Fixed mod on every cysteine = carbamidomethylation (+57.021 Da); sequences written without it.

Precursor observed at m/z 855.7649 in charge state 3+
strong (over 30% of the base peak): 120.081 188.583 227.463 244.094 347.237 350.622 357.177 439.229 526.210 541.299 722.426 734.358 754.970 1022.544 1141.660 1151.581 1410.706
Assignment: QDLIAIPDFAAGAMENWGLITYR - 90%
Modified residues: none; Chemical formula: C117H177N29O34S; Calculated monoisotopic mass: 2564.2733 Da; Error: -0.2 ppm; Cleavages seen: 8 of 22; Measured neutral mass: 2564.273 Da; Stretches of unproven order: Q1-D2, I4-A5, I6-A11, G12-M14, N16-W17, G18-I20, T21-R23
Ion assignments: 439.229 = y3 | 722.426 = y6 | 1022.544 = y8 | 1151.581 = y9 | 1410.706 = y12 | 244.094 = b2 | 357.177 = b3 | 541.299 = b5 | 120.081 = immonium F

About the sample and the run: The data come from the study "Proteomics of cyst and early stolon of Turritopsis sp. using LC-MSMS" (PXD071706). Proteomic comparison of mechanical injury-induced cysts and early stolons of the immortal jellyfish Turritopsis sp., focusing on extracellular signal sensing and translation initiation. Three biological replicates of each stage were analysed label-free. Sample details: organism: Turritopsis sp; material: early stolon; treatment: mechanical injury. Protease for the digest: trypsin. MS instrument: LTQ Orbitrap | fragmentation: HCD.